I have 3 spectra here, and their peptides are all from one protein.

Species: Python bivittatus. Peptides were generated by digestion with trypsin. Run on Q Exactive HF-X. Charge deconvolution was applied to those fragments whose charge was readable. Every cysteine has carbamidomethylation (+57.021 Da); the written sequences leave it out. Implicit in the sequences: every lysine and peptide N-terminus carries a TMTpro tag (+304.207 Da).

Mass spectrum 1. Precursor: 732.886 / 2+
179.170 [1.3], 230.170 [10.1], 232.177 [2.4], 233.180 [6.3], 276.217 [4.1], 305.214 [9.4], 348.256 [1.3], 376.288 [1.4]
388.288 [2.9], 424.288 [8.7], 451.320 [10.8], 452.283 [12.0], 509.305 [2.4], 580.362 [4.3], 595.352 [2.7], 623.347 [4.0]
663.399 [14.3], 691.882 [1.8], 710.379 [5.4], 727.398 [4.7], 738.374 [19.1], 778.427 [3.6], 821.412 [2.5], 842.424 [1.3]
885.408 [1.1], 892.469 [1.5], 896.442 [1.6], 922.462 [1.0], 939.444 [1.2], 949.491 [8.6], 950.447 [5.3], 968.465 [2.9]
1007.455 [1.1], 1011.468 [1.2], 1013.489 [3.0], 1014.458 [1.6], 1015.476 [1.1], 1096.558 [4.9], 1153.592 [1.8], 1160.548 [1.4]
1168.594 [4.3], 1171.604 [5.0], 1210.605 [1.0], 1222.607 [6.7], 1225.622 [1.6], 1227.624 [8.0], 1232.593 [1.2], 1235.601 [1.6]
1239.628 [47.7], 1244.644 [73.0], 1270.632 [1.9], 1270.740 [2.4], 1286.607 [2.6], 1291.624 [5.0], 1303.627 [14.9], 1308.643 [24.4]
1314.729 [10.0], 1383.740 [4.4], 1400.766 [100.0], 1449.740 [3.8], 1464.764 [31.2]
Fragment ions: 305.214 is intact tag; 424.288 is a1; 451.320 is y1; 452.283 is b1; 509.305 is b2; 580.362 is y2; 595.352 is a3; 623.347 is b3; 663.399 is y3-CH4SO; 710.379 is a4; 727.398 is y3; 738.374 is b4; 778.427 is y4-CH4SO; 821.412 is b5-CH4SO; 842.424 is y4; 885.408 is b5; 892.469 is y5-CH4SO; 939.444 is y5-NH3; 949.491 is y6-CH4SO; 950.447 is b6-CH4SO; 1013.489 is y6; 1014.458 is b6; 1015.476 is b6 13C; 1464.764 is p
Ranked matches:
- FGNDM(ox)EK, probability 99%

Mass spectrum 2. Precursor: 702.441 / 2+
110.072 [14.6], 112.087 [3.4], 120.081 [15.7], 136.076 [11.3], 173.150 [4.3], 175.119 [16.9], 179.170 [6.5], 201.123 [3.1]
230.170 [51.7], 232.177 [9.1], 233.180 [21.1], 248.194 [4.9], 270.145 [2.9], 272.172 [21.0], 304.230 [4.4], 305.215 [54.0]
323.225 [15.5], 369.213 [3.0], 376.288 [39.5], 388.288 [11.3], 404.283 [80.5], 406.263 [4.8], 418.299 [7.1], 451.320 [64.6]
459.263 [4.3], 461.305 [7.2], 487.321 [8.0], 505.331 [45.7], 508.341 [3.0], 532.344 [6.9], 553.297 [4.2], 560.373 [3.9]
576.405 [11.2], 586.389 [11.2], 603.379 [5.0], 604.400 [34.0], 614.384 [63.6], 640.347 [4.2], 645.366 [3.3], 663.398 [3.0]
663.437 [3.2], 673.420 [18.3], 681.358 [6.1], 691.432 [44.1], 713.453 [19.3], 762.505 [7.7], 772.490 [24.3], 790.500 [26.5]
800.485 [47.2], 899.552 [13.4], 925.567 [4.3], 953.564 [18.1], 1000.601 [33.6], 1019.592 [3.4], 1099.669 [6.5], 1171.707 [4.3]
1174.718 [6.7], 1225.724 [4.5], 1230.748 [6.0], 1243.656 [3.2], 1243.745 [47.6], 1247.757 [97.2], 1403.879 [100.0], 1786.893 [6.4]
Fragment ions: 136.076 is Imm-Y; 201.123 is int TV; 305.215 is intact tag; 376.288 is a1; 404.283 is b1; 451.320 is y1; 487.321 is b2-H2O; 505.331 is b2; 576.405 is a3; 586.389 is b3-H2O; 604.400 is b3; 614.384 is y2; 663.437 is a4; 673.420 is b4-H2O; 691.432 is b4; 713.453 is y3; 762.505 is a5; 772.490 is b5-H2O; 790.500 is b5; 800.485 is y4; 899.552 is y5; 925.567 is a6; 953.564 is b6; 1000.601 is y6; 1403.879 is p
Ranked matches:
- VTVSVYK, probability 99%

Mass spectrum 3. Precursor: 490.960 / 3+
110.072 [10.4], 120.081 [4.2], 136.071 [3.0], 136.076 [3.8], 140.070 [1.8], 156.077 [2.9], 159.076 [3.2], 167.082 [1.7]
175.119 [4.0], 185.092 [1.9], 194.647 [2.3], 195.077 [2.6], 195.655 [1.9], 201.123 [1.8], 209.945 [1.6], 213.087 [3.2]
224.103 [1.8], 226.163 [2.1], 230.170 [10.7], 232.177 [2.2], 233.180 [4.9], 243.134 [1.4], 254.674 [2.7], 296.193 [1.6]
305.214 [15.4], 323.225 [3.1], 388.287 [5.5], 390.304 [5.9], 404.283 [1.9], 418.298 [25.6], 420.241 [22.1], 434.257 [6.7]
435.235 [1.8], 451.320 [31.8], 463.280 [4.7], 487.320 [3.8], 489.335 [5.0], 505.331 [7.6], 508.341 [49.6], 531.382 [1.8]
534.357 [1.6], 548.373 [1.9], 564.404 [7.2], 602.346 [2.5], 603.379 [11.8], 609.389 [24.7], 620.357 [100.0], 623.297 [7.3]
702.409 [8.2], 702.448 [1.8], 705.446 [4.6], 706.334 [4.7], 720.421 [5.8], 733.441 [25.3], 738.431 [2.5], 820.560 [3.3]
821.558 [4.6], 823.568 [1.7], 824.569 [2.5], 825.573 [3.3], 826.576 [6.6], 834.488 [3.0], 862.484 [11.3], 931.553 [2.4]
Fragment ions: 159.076 is int TG; 226.163 is y1++; 243.134 is int LE; 254.674 is y2++; 296.193 is y3-H2O++; 305.214 is intact tag; 390.304 is a1; 418.298 is b1; 451.320 is y1; 487.320 is b2-H2O; 505.331 is b2; 508.341 is y2; 602.346 is b3-H2O; 609.389 is y3; 620.357 is b3; 705.446 is a4; 720.421 is y4-H2O; 733.441 is b4; 738.431 is y4; 834.488 is y5-NH3; 862.484 is b5
Ranked matches:
- LSDLETGK, probability 99%

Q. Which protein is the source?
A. Myomesin-3 (MYOM3, A0A9F2N3M7).

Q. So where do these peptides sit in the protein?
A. FGNDMEK (84-90), LSDLETGK (846-853), VTVSVYK (1402-1408).

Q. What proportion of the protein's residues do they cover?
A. 2% coverage, from 22 of 1423 residues.